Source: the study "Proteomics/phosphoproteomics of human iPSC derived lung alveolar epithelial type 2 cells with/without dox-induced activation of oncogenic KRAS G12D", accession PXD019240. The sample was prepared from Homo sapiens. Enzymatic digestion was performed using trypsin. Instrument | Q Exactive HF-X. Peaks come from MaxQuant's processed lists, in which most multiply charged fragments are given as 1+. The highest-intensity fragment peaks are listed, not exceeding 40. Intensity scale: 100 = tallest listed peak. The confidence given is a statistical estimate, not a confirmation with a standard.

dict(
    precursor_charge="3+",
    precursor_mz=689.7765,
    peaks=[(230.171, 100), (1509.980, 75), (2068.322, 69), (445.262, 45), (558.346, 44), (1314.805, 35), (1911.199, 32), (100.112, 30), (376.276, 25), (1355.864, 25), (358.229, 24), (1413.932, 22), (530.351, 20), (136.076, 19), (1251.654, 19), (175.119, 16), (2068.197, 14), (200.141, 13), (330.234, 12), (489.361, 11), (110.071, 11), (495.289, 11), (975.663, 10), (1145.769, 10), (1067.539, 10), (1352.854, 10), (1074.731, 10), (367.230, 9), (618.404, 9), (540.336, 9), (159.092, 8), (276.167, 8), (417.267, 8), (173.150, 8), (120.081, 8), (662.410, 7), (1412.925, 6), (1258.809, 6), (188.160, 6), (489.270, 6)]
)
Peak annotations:
- 376.276: y1 +K[TMT6plex]
- 489.361: y2 +L
- 618.404: y3 +E
- 975.663: y4 +K[TMT6plex]
- 1074.731: y5 +V
- 1145.769: y6 +A
- 1412.925: y9 +PGL
- 1509.980: y10 +P
- 358.229: b1 +[TMT6plex]-Q
- 445.262: b2 +S
- 558.346: b3 +L
- 540.336: b3-H2O
- 330.234: a1
- 417.267: a2
- 530.351: a3
- 230.171: whole tag
Call: [TMT6plex]-QSLPPGLAVK[TMT6plex]ELK[TMT6plex]
Confidence in the match: 99%
Modifications: a TMT 6/10/11-plex tag on the N-terminus, a TMT 6/10/11-plex tag on K10 and a TMT 6/10/11-plex tag on K13
Molecular formula: C87[13C]12H170N19[15N]3O24
Monoisotopic mass: 2066.3072 Da
Error: +0.2 ppm
Intensity explained: 51%
Bond coverage: 10 of 12
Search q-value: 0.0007
Observed mass: 2066.308 Da
Residues the ladder does not order: P5-L7